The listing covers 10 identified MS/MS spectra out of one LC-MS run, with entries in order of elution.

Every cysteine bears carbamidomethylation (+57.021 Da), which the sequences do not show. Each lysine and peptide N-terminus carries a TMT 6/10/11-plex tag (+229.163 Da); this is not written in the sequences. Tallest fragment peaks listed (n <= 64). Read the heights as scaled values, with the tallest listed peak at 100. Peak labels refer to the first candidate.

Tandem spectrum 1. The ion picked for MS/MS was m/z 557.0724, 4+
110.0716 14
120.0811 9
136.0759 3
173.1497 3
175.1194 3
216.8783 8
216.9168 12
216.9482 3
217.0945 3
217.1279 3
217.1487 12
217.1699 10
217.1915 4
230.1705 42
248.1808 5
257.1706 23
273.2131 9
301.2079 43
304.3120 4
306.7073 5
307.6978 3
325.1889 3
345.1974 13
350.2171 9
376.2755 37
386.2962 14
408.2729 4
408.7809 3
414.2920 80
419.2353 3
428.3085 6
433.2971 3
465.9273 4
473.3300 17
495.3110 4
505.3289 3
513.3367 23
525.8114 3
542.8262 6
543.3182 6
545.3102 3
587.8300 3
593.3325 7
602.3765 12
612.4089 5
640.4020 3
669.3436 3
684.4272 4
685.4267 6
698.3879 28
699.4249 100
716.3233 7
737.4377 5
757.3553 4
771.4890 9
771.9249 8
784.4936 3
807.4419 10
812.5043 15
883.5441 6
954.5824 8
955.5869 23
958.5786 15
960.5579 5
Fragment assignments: 376.2755: y(1)+, 513.3367: y(2)+, 257.1706: y(2)++, 612.4089: y(3)+, 306.7073: y(3)++, 698.3879: b(8)++, 465.9273: b(8)+++, 771.9249: b(9)++, 807.4419: b(10)++, 110.0716: H immonium, 120.0811: F immonium, 230.1705: intact tag
Potential peptides:
* KHEALENDFAVHK	0.90
PTMs: only the fixed ones; Formula: C92[13C]12H164N23[15N]3O27; Error: +1.4 ppm; Bonds covered: 5 of 12; Protein's organism: Rattus norvegicus; Residues the ladder does not order: K1-D8

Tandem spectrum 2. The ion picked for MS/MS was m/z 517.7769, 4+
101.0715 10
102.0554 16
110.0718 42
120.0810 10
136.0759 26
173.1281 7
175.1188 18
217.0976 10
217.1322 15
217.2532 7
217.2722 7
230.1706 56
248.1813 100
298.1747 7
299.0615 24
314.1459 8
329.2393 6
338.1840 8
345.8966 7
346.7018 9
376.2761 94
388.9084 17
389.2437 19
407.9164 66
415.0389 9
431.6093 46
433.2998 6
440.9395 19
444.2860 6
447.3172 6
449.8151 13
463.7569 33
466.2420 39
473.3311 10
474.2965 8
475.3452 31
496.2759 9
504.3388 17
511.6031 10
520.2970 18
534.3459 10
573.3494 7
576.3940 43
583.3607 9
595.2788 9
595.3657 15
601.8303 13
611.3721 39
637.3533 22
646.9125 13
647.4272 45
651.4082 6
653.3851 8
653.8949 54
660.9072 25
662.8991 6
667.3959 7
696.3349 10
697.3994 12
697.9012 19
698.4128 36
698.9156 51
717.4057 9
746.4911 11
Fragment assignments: 175.1188: y(1)+, 338.1840: y(2)+, 466.2420: y(4)+, 595.2788: y(5)+, 696.3349: y(6)+, 496.2759: b(2)+, 298.1747: b(3)++, 346.7018: b(4)++, 463.7569: b(6)++, 520.2970: b(7)++, 601.8303: b(8)++, 637.3533: b(9)++, 102.0554: E immonium, 110.0718: H immonium, 136.0759: Y immonium, 230.1706: intact tag
Potential peptides:
* HEVPPHIYAVTEGAYR	0.99
PTMs: only the fixed ones; Formula: C92[13C]4H143N24[15N]O26; Error: +2.1 ppm; Bonds covered: 12 of 15; Protein's organism: Rattus norvegicus; Residues the ladder does not order: H1-E2, P5-H6, G13-A14

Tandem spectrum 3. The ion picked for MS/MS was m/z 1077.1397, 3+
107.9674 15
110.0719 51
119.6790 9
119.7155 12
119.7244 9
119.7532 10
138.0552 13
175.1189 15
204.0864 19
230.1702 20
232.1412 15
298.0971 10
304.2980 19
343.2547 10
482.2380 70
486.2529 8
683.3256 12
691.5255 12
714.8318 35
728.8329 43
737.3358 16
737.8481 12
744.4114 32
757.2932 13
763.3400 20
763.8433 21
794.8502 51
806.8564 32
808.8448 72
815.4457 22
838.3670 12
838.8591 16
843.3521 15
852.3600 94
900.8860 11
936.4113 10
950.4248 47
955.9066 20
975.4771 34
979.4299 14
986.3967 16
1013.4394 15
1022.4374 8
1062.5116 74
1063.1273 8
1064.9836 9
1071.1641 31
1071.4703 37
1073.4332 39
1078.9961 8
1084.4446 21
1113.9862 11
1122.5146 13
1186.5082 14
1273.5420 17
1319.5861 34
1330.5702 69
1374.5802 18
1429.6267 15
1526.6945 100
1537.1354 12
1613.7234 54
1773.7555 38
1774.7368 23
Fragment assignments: 175.1189: y(1)+, 232.1412: y(2)+, 482.2380: y(4)+, 757.2932: y(6)+, 986.3967: y(8)+, 1073.4332: y(9)+, 1186.5082: y(10)+, 1273.5420: y(11)+, 1330.5702: y(12)+, 1429.6267: y(13)+, 1526.6945: y(14)+, 763.8433: y(14)++, 1613.7234: y(15)+, 1773.7555: y(16)+, 955.9066: y(17)++, 1084.4446: y(19)++, 343.2547: b(1)+, 744.4114: b(5)+, 815.4457: b(6)+, 975.4771: b(7)+, 1062.5116: b(8)+, 1319.5861: b(10)+, 728.8329: b(11)++, 808.8448: b(12)++, 852.3600: b(13)++, 900.8860: b(14)++, 950.4248: b(15)++, 1022.4374: b(17)++, 1078.9961: b(18)++, 1122.5146: b(19)++, 1374.5802: b(23)++, 843.3521: b(13)-H2O++, 1013.4394: b(17)-H2O++, 1113.9862: b(19)-NH3++, 1071.4703: p-NH3+++, 298.0971: internal CH, 110.0719: H immonium, 230.1702: intact tag
Potential peptides:
* LGNTEACSPCHCSPVGSLSTQCDSYGR	0.99
PTMs: only the fixed ones; Formula: C126[13C]4H206N39[15N]O48S4; Error: +2.4 ppm; Bonds covered: 19 of 26; Protein's organism: Rattus norvegicus; Residues the ladder does not order: G2-E5, P9-C10, T20-Q21, C22-D23, S24-Y25

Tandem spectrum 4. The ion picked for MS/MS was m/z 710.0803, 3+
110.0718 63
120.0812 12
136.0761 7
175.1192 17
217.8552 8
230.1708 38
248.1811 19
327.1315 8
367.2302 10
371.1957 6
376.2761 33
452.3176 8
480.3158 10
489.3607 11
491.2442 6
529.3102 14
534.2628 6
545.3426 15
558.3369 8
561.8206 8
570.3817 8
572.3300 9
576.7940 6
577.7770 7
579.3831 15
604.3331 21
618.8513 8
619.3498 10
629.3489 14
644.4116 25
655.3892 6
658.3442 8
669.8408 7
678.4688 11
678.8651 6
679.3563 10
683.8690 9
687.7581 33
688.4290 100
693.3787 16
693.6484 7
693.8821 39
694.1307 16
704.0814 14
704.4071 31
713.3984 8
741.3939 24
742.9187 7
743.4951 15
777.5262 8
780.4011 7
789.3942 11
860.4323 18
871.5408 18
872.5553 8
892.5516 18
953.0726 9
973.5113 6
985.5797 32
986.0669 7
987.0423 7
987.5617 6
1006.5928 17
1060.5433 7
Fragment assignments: 175.1192: y(1)+, 545.3426: y(5)+, 644.4116: y(6)+, 871.5408: y(8)+, 985.5797: y(9)+, 561.8206: y(10)++, 618.8513: y(11)++, 367.2302: b(1)+, 480.3158: b(2)+, 579.3831: b(3)+, 777.5262: b(5)+, 892.5516: b(6)+, 1006.5928: b(7)+, 572.3300: b(8)++, 629.3489: b(9)++, 693.3787: b(10)++, 742.9187: b(11)++, 452.3176: a(2)+, 704.0814: p-H2O+++, 704.4071: p-NH3+++, 110.0718: H immonium, 230.1708: intact tag, 619.3498: y(11)++ 13C
Potential peptides:
* HLVVVDNHNQVVGLVTR	0.99
PTMs: only the fixed ones; Formula: C91[13C]4H159N28[15N]O26; Error: +3.5 ppm; Bonds covered: 12 of 16; Protein's organism: Rattus norvegicus; Residues the ladder does not order: G13-T16

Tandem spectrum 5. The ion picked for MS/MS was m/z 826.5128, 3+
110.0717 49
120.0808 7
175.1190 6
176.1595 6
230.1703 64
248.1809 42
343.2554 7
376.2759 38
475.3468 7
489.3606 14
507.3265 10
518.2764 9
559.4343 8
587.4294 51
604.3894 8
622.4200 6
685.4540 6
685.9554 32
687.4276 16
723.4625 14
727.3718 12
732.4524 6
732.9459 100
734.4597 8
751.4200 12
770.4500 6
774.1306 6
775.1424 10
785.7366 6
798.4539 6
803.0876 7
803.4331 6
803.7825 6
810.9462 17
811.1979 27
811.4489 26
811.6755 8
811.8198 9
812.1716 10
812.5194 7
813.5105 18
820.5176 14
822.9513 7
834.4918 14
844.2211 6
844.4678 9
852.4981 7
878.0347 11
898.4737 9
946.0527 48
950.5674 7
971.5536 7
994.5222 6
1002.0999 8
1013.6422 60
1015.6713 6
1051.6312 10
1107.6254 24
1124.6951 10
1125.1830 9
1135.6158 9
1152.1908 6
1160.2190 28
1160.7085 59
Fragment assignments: 376.2759: y(1)+, 475.3468: y(2)+, 622.4200: y(3)+, 723.4625: y(4)+, 852.4981: y(5)+, 1107.6254: y(8)+, 732.9459: y(9)++, 946.0527: y(13)++, 587.4294: b(1)+, 1013.6422: b(5)+, 507.3265: b(5)++, 685.9554: b(6)++, 813.5105: b(9)++, 878.0347: b(10)++, 1002.0999: b(12)++, 1051.6312: b(13)++, 834.4918: y(5)-H2O+, 559.4343: a(1)+, 820.5176: p-H2O+++, 687.4276: internal TLDK, 120.0808: F immonium, 230.1703: intact tag
Potential peptides:
* KPTLDKPSAETFVK	0.99
PTMs: only the fixed ones; Formula: C103[13C]16H197N21[15N]4O30; Error: +3.6 ppm; Bonds covered: 8 of 13; Protein's organism: Rattus norvegicus; Residues the ladder does not order: P2-D5, P7-A9

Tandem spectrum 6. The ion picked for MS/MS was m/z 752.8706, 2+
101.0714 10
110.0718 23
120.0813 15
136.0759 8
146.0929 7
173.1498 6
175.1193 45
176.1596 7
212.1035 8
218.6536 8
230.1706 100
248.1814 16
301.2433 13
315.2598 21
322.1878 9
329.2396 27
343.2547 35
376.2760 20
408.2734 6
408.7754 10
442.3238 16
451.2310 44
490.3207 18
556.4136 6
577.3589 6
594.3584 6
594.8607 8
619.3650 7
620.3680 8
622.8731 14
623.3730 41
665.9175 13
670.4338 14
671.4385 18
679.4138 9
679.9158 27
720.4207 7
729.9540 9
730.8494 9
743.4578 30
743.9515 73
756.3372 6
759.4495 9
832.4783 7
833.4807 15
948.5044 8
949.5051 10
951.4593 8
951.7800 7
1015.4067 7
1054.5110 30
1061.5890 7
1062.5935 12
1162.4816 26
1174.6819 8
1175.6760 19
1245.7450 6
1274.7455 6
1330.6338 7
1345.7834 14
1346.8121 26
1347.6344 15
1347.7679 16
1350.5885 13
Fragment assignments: 175.1193: y(1)+, 451.2310: y(3)+, 1015.4067: y(8)+, 1162.4816: y(9)+, 343.2547: b(1)+, 490.3207: b(2)+, 577.3589: b(3)+, 1054.5110: b(7)+, 1330.6338: b(9)+, 315.2598: a(1)+, 120.0813: F immonium, 230.1706: intact tag
Potential peptides:
* IFSTCTDFER	0.99
PTMs: only the fixed ones; Formula: C63[13C]4H102N15[15N]O21S; Error: +2.4 ppm; Bonds covered: 5 of 9; Protein's organism: Rattus norvegicus; Residues the ladder does not order: T4-D7, F8-E9

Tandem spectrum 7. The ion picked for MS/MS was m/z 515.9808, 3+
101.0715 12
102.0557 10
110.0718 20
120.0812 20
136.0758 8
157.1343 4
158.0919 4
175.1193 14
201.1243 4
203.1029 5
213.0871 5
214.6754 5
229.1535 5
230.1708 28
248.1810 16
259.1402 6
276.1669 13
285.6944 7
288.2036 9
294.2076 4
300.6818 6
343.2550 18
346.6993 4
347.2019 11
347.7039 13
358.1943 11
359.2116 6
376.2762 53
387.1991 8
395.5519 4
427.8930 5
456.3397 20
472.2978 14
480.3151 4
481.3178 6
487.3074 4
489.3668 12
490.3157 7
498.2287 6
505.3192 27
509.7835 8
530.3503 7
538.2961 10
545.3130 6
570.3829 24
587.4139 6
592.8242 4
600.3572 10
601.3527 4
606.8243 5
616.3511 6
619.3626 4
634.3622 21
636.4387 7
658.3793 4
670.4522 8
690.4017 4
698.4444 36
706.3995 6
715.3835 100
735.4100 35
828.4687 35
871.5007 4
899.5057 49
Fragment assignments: 376.2762: y(1)+, 505.3192: y(2)+, 634.3622: y(3)+, 735.4100: y(4)+, 343.2550: b(1)+, 456.3397: b(2)+, 570.3829: b(3)+, 698.4444: b(4)+, 487.3074: y(2)-H2O+, 616.3511: y(3)-H2O+, 101.0715: Q immonium, 102.0557: E immonium, 230.1708: intact tag
Potential peptides:
* LINQLTEEK	0.99
PTMs: only the fixed ones; Formula: C63[13C]8H122N14[15N]2O21; Error: +1.7 ppm; Bonds covered: 8 of 8; Residues the ladder does not order: none

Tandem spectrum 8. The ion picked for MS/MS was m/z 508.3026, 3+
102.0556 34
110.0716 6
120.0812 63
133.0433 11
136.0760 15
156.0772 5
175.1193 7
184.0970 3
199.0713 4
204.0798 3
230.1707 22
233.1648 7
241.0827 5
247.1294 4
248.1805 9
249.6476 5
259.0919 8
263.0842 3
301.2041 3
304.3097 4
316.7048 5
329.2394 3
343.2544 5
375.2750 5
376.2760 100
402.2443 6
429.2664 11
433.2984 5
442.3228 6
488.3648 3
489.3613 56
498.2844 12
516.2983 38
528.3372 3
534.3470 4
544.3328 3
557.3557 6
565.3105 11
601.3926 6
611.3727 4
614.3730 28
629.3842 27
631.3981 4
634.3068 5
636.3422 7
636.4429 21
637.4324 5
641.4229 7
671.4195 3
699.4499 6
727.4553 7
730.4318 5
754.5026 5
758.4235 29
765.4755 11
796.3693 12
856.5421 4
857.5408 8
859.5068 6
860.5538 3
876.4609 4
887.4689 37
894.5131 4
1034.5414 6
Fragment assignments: 376.2760: y(1)+, 489.3613: y(2)+, 765.4755: y(4)+, 894.5131: y(5)+, 301.2041: b(1)+, 429.2664: b(2)+, 516.2983: b(3)+, 629.3842: b(4)+, 758.4235: b(5)+, 887.4689: b(6)+, 1034.5414: b(7)+, 498.2844: b(3)-H2O+, 611.3727: b(4)-H2O+, 730.4318: a(5)+, 241.0827: internal EE-H2O, 259.0919: internal EE, 102.0556: E immonium, 120.0812: F immonium, 230.1707: intact tag
Potential peptides:
* AQSLEEFIK	0.99
PTMs: only the fixed ones; Formula: C64[13C]8H117N13[15N]2O20; Error: +3.4 ppm; Bonds covered: 8 of 8; Residues the ladder does not order: none

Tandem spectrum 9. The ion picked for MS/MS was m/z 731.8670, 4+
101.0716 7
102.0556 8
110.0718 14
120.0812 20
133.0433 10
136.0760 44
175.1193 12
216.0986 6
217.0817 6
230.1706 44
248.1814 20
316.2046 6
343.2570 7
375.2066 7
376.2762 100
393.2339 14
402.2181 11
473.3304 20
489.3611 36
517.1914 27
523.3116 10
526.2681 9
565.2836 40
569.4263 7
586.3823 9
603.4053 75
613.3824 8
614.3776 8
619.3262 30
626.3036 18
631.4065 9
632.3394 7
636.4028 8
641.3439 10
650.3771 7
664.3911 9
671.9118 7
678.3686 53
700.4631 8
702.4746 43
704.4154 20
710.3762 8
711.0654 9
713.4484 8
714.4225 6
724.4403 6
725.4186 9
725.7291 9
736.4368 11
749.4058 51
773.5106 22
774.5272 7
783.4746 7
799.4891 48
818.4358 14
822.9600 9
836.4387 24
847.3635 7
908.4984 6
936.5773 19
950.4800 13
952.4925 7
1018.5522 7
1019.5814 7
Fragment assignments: 376.2762: y(1)+, 489.3611: y(2)+, 603.4053: y(3)+, 702.4746: y(4)+, 773.5106: y(5)+, 936.5773: y(6)+, 402.2181: b(2)+, 565.2836: b(3)+, 678.3686: b(4)+, 749.4058: b(5)+, 836.4387: b(6)+, 950.4800: b(7)+, 586.3823: y(3)-NH3+, 650.3771: a(4)+, 216.0986: internal NT, 217.0817: internal TD, 102.0556: E immonium, 133.0433: C(cam) immonium, 136.0760: Y immonium, 230.1706: intact tag
Potential peptides:
* GDYIASNTDECTATLM[+15.9949]YAVNLK	0.99
PTMs: oxidation on M16; Formula: C120[13C]8H204N28[15N]2O43S2; Error: +1.4 ppm; Bonds covered: 12 of 21; Residues the ladder does not order: G1-D2, T8-M16

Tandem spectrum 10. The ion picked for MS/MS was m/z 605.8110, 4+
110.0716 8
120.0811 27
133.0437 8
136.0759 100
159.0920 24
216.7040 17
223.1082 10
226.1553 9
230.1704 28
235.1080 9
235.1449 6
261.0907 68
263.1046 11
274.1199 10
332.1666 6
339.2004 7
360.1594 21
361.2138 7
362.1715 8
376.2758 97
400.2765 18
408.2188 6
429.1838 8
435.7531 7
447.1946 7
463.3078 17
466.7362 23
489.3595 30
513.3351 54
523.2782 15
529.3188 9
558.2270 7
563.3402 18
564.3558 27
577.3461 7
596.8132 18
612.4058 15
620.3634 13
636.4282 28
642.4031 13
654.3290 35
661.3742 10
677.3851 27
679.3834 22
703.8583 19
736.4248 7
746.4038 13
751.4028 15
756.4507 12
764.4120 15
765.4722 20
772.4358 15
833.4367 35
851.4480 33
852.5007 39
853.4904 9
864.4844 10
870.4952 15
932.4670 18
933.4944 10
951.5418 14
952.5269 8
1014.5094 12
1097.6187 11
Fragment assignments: 376.2758: y(1)+, 513.3351: y(2)+, 612.4058: y(3)+, 772.4358: y(4)+, 932.4670: y(5)+, 466.7362: y(5)++, 523.2782: y(6)++, 596.8132: y(7)++, 654.3290: y(8)++, 703.8583: y(9)++, 400.2765: b(2)+, 563.3402: b(3)+, 620.3634: b(4)+, 677.3851: b(5)+, 764.4120: b(6)+, 851.4480: b(7)+, 1014.5094: b(8)+, 746.4038: b(6)-H2O+, 833.4367: b(7)-H2O+, 736.4248: a(6)+, 235.1080: internal DF-CO, 263.1046: internal DF, 274.1199: internal LC, 362.1715: internal VDF, 110.0716: H immonium, 120.0811: F immonium, 133.0437: C(cam) immonium, 136.0759: Y immonium, 230.1704: intact tag
Potential peptides:
* GLYGGSSYVDFLCCVHK	0.99
PTMs: only the fixed ones; Formula: C103[13C]8H168N24[15N]2O30S2; Error: +3.2 ppm; Bonds covered: 15 of 16; Residues the ladder does not order: G1-L2

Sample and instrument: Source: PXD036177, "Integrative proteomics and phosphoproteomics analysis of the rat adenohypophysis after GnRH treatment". The sample was taken from Rattus norvegicus. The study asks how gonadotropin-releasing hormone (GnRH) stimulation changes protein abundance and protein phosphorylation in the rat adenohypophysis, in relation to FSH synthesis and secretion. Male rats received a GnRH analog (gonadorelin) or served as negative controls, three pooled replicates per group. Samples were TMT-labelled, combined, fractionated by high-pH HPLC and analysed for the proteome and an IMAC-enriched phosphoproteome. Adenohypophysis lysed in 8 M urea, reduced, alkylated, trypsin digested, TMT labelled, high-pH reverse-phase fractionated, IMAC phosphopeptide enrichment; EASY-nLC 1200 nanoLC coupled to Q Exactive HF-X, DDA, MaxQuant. Sample details: material: adenohypophysis; multiplexed conditions: negative control and GnRH (gonadorelin) treated. Peptides were generated by digestion with trypsin. Acquired with HCD fragmentation.